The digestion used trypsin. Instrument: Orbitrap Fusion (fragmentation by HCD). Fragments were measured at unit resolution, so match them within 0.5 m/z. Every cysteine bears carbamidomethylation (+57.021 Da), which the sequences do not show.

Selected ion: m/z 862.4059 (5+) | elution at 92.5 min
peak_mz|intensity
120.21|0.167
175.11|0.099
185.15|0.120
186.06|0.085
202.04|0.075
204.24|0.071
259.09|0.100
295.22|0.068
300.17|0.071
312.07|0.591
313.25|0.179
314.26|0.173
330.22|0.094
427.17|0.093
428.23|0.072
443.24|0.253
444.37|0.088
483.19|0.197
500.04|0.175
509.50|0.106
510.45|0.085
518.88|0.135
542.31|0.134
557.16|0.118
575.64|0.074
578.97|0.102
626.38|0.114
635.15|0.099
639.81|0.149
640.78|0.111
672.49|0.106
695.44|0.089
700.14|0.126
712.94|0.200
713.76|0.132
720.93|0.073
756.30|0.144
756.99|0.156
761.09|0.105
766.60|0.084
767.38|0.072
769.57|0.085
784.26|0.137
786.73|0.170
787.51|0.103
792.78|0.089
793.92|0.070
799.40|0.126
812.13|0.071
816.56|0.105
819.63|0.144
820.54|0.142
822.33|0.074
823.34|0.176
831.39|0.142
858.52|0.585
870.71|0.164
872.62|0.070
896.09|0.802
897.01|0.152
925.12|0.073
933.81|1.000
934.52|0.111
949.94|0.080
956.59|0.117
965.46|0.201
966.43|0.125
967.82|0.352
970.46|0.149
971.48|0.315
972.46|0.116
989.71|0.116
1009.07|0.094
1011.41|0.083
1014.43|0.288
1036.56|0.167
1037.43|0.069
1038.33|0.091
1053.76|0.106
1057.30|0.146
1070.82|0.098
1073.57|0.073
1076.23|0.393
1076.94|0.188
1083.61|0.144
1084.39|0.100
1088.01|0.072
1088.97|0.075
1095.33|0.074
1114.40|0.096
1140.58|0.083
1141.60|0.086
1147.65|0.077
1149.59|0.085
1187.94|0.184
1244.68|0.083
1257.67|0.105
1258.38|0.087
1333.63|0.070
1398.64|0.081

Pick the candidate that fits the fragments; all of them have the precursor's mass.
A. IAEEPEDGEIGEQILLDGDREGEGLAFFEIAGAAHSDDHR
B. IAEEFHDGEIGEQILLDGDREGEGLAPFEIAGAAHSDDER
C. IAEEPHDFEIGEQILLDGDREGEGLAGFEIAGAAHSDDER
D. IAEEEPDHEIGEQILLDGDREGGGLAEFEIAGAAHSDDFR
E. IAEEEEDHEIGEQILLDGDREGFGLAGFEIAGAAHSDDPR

Final answer: A, IAEEPEDGEIGEQILLDGDREGEGLAFFEIAGAAHSDDHR. Compare the matched b and y ions: 30 for A, 11 for B, 10 for C, 12 for D and 22 for E.

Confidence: 99%
Peak assignments: F immonium at 120.21, y1 at 175.11, b2 at 185.15, y2-NH3 at 295.22, y2 at 312.07, y3 at 427.17, b4 at 443.24, b4 isotope at 444.37, y10 2+ at 518.88, y4 at 542.31, y11 2+ at 575.64, b7 at 784.26, y15 2+ at 822.33, b8-H2O at 823.34, y24 3+ at 858.52, y25 3+ at 896.09, y26 3+ at 933.81, y9 at 965.46, y9 isotope at 966.43, b9 at 970.46, y27 3+ at 971.48, y10 at 1036.56, y10 isotope at 1037.43, y30 3+ at 1076.23, b10 at 1083.61, b11 at 1140.58, y11 at 1149.59